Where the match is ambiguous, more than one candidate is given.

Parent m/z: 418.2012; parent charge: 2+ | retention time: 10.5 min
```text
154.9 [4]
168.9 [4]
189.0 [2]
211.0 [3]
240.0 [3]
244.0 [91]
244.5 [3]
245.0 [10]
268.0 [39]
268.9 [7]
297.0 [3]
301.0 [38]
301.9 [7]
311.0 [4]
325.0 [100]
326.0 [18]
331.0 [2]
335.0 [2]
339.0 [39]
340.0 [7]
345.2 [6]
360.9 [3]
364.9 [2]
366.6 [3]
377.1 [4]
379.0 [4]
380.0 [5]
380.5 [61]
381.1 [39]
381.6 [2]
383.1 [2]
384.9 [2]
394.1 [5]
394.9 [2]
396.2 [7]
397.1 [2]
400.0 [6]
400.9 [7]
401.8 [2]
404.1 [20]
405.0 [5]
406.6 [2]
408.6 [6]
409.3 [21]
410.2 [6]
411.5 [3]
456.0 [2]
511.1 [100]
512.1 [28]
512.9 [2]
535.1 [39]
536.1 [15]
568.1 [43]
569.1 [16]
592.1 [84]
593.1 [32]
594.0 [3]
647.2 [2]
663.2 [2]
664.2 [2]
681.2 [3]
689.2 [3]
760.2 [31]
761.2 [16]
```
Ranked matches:
1. STM(+15.99)QAGPK (confidence 65%)
Observed mass: 834.388 Da
Fragment assignments: 244.0 y(2), 301.0 y(3), 535.1 b(5), 592.1 b(6), 689.2 b(7), 409.3 parent-H2O^2, 536.1 b(5) isotope, 593.1 b(6) isotope

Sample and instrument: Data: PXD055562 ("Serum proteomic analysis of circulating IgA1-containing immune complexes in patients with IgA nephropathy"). Sample organism: Homo sapiens. Conditions of this sample: material: blood serum; extract: monomeric IgA1 fraction. Digested with trypsin. The instrument used was LTQ Orbitrap Velos. Low-resolution MS/MS; allow 0.5 m/z on fragment masses.